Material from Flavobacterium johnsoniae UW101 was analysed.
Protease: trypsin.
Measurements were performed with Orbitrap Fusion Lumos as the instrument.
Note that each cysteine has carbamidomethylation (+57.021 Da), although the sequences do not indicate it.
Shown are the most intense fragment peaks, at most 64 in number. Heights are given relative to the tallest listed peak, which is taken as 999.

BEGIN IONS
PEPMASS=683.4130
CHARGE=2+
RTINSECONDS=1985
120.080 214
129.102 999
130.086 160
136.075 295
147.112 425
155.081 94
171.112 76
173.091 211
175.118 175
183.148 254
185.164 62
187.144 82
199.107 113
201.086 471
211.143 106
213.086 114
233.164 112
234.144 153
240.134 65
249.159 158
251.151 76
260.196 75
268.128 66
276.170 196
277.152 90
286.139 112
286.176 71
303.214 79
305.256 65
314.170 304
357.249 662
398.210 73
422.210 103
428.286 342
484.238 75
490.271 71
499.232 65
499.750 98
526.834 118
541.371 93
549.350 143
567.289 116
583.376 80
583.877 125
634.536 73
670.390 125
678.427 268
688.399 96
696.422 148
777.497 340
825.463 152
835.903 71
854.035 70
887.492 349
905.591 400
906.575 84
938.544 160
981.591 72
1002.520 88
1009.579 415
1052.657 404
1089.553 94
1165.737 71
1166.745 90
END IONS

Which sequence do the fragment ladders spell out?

The precursor at m/z 683.4130, charge 2+, has a neutral mass of 1364.811 Da.

Stepping through the y ions from the C-terminus, beginning from water plus a proton (19.018):
y1 147.112: +128.094 = K
y2 260.196: +113.084 = L/I
y3 357.249: +97.053 = P
y4 428.286: +71.037 = A
y5 541.371: +113.085 = L/I
y6 678.427: +137.056 = H
y7 777.497: +99.070 = V
y8 905.591: +128.094 = K
y9 1052.657: +147.066 = F
y10 1165.737: +113.080 = L/I
What remains between the final y ion and the whole peptide (MH+)? 200.08 = a gap that could be A + E

b series, N-terminal end first, starting from the mass of a proton (1.007):
b2 201.086: +200.079 = a gap that could be A + E
b3 314.170: +113.084 = L/I
b? 688.399: +374.229 = a gap, left open
b? 825.463: +137.064 = H
b? 938.544: +113.081 = L/I
b? 1009.579: +71.035 = A
Mass difference, last b ion to MH+ minus H2O: 338.23 = a gap, left open

Putting the steps together: [gap 200.079]LFKVHLAPLK. This is not a full sequence. Any L could be I.

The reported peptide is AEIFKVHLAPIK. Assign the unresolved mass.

The gap of 200.079 is AE, calculated 200.080.
Its calculated mass is 1364.818 Da, and the precursor gives 1364.811.

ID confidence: confident
Assignments: y1-H2O at 129.102 | y3 at 357.249 | b2 at 201.086 | y1 at 147.112 | b9 at 1009.579 | y9 at 1052.657 | y8 at 905.591 | y4 at 428.286 | y7 at 777.497 | b3 at 314.170 | y6 at 678.427 | internal-PI-CO at 183.148 | immonium F at 120.080 | a2 at 173.091 | internal-FK at 276.170 | y1-NH3 at 130.086 | b8 at 938.544 | b7 at 825.463 | b6-H2O at 670.390 | y9++ at 526.834 | internal-PI at 211.143 | b6 at 688.399 | y5 at 541.371 | y10 M+1 at 1166.745 | y10++ at 583.376 | internal-HL at 251.151 | y2 at 260.196 | a9 at 981.591 | a3 at 286.176 | y10 at 1165.737